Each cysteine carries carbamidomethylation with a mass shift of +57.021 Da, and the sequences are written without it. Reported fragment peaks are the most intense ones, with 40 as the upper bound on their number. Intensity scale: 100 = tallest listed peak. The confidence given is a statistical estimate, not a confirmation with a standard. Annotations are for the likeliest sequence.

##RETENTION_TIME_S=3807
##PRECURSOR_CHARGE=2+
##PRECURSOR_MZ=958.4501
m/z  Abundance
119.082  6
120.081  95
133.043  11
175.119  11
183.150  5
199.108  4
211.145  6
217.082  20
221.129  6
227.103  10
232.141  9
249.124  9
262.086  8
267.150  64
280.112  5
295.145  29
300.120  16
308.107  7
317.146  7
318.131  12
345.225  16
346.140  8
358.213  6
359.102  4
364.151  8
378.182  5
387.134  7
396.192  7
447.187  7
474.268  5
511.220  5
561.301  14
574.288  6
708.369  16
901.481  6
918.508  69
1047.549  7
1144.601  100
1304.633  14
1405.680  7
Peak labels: 120.081 F immonium; 133.043 C(cam) immonium; 175.119 y1; 183.150 int PL-CO; 199.108 int PE-CO; 211.145 int PL; 217.082 int TD; 221.129 int FT-CO; 227.103 int PE; 232.141 y2; 249.124 int FT; 262.086 int TC; 267.150 a2; 295.145 b2; 300.120 int TDT-H2O; 318.131 int TDT; 345.225 y3; 346.140 int FTD-H2O; 358.213 int PLF; 364.151 int FTD; 378.182 b3-H2O; 387.134 int CPE; 396.192 b3; 474.268 y4; 511.220 b4; 561.301 y5; 574.288 int PLFSE; 708.369 y6; 901.481 y8-NH3; 918.508 y8; 1047.549 y9; 1144.601 y10; 1304.633 y11; 1405.680 y12
Interpretation: FFTDTCPEPLFSELGR (confidence 99%)
Chemical formula: C87H126N20O27S
Theoretical neutral mass: 1914.8822 Da
Intensity explained: 94%
Source protein: Syntaxin-binding protein 2 (STXBP2, Q15833)
Position in protein: 105-120
Species: Homo sapiens
Order not fixed by the main ion series: P9-L10

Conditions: The biological source of the sample is Homo sapiens. Conditions of this sample: clinical group: histologically normal; time: adult; material: monocytes; extract: basic reversed-phase peptide fractionation; method: basic reversed-phase fractionation, LTQ Orbitrap Velos; fraction: 16. How were the ions fragmented? By HCD.